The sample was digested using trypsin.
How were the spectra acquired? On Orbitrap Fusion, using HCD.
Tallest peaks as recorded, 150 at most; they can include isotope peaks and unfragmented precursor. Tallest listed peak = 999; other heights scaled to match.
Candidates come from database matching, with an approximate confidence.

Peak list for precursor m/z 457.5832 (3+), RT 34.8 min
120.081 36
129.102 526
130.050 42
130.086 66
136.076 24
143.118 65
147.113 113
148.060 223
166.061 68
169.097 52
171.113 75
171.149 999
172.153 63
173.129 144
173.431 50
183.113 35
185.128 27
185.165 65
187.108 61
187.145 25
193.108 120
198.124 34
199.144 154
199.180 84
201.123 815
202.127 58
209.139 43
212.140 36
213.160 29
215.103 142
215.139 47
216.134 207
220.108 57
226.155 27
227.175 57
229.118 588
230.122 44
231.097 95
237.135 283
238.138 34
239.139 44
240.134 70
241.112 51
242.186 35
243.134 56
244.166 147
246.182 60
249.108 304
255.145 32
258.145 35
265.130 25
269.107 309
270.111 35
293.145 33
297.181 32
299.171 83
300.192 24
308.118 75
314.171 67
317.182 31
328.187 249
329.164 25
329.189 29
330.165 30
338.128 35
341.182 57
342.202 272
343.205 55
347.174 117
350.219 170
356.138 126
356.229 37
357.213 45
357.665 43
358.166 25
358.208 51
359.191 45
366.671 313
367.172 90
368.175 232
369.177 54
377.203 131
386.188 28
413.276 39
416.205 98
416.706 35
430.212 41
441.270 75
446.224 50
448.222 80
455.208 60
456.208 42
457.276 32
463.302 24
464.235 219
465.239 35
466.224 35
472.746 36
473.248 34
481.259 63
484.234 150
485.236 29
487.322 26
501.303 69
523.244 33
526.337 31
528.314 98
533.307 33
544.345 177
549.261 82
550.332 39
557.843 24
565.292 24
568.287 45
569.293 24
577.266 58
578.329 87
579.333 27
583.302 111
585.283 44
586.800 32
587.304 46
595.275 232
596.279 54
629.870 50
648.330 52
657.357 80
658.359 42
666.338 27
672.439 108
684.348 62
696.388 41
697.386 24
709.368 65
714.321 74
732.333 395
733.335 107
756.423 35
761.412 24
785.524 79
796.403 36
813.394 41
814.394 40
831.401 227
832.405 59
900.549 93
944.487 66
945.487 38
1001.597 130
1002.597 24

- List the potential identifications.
  - VVDLIVHMSKTE, secure, 99%

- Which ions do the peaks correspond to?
  148.060 is y1, 249.108 is y2, 377.203 is y3, 464.235 is y4, 595.275 is y5, 732.333 is y6, 366.671 is y6^2, 831.401 is y7, 416.205 is y7^2, 944.487 is y8, 472.746 is y8^2, 586.800 is y10^2, 199.144 is b2, 314.171 is b3, 130.050 is y1-H2O, 231.097 is y2-H2O, 359.191 is y3-H2O, 446.224 is y4-H2O, 577.266 is y5-H2O, 714.321 is y6-H2O, 357.665 is y6-H2O^2, 813.394 is y7-H2O, 171.149 is a2, 299.171 is internal SKT-H2O, 317.182 is internal SKT, 328.187 is internal VDL, 329.164 is internal MSK-H2O, 338.128 is internal HMS-H2O, 342.202 is internal DLI, 347.174 is internal MSK, 350.219 is internal IVH, 356.138 is internal HMS, 368.175 is internal VHM, 441.270 is internal VDLI, 448.222 is internal MSKT, 455.208 is internal VHMS, 463.302 is internal LIVH, 481.259 is internal IVHM, 484.234 is internal HMSK, 172.153 is a2 iso1, 329.189 is internal VDL iso1, 343.205 is internal DLI iso1, 358.166 is y6-H2O^2 iso1, 367.172 is y6^2 iso1, 369.177 is internal VHM iso1, 416.706 is y7^2 iso1, 465.239 is y4 iso1, 473.248 is y8^2 iso1, 485.236 is internal HMSK iso1, 587.304 is y10^2 iso1, 596.279 is y5 iso1, 733.335 is y6 iso1, 814.394 is y7-H2O iso1, 832.405 is y7 iso1, 945.487 is y8 iso1

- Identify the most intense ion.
  m/z 171.149 is a2: the first 2 residues (VV), charge 1+, minus CO.